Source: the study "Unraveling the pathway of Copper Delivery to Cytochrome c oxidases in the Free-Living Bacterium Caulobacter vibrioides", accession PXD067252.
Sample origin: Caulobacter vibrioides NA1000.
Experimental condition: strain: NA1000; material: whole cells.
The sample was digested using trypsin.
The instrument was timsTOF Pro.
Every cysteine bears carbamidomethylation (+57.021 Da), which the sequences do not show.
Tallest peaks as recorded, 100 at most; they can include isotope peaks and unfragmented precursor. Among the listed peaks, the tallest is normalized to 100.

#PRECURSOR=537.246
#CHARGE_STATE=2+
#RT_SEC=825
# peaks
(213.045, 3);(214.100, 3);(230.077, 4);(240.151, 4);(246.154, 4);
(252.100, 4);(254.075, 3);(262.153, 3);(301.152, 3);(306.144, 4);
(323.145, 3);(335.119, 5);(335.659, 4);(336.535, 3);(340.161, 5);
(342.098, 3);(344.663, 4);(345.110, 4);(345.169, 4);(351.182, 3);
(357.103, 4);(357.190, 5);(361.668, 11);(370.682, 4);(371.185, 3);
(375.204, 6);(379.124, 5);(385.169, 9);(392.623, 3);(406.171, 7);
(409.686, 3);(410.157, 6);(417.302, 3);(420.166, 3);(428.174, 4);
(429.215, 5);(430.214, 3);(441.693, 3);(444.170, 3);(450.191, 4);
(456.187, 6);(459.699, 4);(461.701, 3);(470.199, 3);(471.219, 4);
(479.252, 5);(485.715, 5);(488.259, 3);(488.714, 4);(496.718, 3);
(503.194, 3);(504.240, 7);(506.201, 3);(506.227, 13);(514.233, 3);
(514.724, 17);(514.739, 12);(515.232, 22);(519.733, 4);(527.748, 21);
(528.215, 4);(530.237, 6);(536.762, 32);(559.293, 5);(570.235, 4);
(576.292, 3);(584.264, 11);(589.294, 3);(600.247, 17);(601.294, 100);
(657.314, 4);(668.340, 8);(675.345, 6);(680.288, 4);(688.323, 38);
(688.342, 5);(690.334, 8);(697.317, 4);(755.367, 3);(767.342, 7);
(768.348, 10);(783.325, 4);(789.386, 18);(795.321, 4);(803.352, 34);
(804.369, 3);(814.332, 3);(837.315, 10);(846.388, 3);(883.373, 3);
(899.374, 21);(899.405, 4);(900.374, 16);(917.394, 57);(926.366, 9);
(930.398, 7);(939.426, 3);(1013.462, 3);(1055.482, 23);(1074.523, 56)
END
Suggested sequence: GVNDSPEEAR 99%
Mods: none; Formula: C42H68N14O19; Theoretical neutral mass: 1072.4785 Da; Matched intensity: 36%; Backbone bonds with an ion: 8 of 9; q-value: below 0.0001; Source protein: Dual-specificity RNA methyltransferase RlmN (rlmN, B8GXM4); Position in protein: 297-306; Observed mass: 1072.477 Da; Stretches of unproven order: G1-V2
Fragment matches: 246.154: y2+; 301.152: y5++; 335.659: y6-H2O++; 344.663: y6++; 357.190: y3-H2O+; 375.204: y3+; 450.191: y8-H2O++; 504.240: y4+; 584.264: y5-NH3+; 601.294: y5+; 688.323: y6+; 803.352: y7+; 899.374: b9+; 900.374: b9+ isotope; 917.394: y8+